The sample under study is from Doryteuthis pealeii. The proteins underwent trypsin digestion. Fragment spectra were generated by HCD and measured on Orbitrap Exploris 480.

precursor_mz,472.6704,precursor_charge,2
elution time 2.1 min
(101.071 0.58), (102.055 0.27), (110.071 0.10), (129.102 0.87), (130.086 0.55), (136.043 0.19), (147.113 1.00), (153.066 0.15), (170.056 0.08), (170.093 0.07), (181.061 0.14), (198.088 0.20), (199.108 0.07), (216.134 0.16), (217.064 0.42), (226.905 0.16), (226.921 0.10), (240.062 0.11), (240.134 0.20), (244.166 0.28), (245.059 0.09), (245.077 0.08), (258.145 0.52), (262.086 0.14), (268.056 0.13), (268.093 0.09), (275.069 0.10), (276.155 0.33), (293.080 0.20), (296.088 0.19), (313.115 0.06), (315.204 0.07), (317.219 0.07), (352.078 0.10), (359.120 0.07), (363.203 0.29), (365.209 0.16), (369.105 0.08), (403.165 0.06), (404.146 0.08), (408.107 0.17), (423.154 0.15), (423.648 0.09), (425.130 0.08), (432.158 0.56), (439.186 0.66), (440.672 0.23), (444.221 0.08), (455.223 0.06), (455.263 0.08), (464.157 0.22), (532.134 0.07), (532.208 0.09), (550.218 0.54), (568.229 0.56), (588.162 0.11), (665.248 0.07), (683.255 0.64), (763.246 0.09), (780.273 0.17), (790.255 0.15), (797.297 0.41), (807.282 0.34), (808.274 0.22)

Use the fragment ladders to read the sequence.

The uncharged mass of the precursor at m/z 472.6704 (2+) is 943.326 Da.

We read the y series from the C-terminus, starting from water plus a proton (19.018):
y1 147.113: +128.095 = K
y2 276.155: +129.042 = E
y3 439.186: +163.031 = M(+31.99)
y4 568.229: +129.043 = E
y5 683.255: +115.026 = D
y6 797.297: +114.042 = N
From: last y ion; to: whole peptide (MH+); difference: 147.04 = M(+15.99)

M[+15.9949]NDEM[+31.9898]EK, calculated mass 943.326 Da, is the peptide that was matched.

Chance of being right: 90%
Assignments:
E immonium 102.06
y1-H2O 129.10
y1-NH3 130.09
y1 147.11
b2-CH4SO 198.09
b2-NH3 245.06
internal DE 245.08
y2-H2O 258.15
b2 262.09
internal EM[+31.9898]-H2O 275.07
y2 276.16
internal EM[+31.9898] 293.08
b3-CH4SO 313.12
internal NDE 359.12
internal DEM[+31.9898] 408.11
y3 439.19
precursor-CH4SO^2+ 440.67
precursor-NH3^2+ 464.16
y4-H2O 550.22
y4 568.23
y5-H2O 665.25
y5 683.26
y6-NH3 780.27
y6 797.30